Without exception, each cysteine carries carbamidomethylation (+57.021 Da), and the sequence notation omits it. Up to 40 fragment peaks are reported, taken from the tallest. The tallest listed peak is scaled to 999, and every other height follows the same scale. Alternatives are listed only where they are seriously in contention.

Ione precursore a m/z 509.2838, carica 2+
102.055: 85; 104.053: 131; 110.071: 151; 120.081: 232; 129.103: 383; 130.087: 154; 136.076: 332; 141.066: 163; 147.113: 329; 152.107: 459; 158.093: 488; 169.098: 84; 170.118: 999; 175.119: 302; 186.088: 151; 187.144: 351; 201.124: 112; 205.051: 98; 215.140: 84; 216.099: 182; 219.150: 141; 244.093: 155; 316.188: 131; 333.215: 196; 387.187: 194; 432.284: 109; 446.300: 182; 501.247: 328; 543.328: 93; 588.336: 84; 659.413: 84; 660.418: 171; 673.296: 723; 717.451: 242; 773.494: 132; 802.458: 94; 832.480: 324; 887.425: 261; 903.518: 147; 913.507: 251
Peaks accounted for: 147.113 is y1 +K, 333.215 is y3 +SV, 446.300 is y4 +L, 717.451 is y6 +GK[hydroxyisobutyryl], 832.480 is y7 +D, 903.518 is y8 +A, 186.088 is b2 +NA, 129.103 is y1-18, 130.087 is y1-17, 316.188 is y3-17, 215.140 is y4-17^2+, 158.093 is a2, 244.093 is internal-ADG, 387.187 is internal-DGK[hydroxyisobutyryl]
Peptide call: NADGK[hydroxyisobutyryl]LSVK
Confidence in the match: 0.90
Modified residues: hydroxyisobutyrylation on K5; Elemental formula: C43H76N12O16; Calculated mass: 1016.5502 Da; Precursor error: +2.8 ppm; Intensity explained: 34%; Cleavages seen: 6 of 8; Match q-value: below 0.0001; From protein: Costars family protein ABRACL (Abracl, Q4KML4); Observed mass: 1016.553 Da

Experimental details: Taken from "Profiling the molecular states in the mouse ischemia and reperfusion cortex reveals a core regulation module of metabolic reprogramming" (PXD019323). Origin (species): Mus musculus. Enzyme: trypsin. Instrument used: Q Exactive Plus. Fragmentation used: HCD.